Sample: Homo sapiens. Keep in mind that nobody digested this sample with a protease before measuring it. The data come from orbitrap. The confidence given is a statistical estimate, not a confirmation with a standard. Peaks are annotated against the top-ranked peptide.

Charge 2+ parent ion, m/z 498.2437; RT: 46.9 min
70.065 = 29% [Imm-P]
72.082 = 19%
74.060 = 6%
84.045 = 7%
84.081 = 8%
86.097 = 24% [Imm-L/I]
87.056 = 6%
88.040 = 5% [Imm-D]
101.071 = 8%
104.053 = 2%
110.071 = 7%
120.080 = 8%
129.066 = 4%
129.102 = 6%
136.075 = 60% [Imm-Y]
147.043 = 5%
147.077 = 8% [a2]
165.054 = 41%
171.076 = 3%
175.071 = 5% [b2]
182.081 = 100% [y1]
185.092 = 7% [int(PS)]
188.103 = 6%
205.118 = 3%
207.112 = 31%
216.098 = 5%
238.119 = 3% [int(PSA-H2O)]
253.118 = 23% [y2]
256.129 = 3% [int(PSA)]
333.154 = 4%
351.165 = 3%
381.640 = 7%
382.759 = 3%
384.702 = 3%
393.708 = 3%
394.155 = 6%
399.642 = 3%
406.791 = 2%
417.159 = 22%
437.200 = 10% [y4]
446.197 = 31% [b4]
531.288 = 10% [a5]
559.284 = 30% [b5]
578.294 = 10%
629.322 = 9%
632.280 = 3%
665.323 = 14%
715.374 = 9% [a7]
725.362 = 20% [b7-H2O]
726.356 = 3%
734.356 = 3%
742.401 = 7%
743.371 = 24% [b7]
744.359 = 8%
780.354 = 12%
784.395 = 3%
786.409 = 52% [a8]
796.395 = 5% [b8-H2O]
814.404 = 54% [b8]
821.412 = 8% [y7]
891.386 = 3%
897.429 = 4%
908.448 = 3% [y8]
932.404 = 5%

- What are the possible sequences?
  SSDRIPSAY (secure)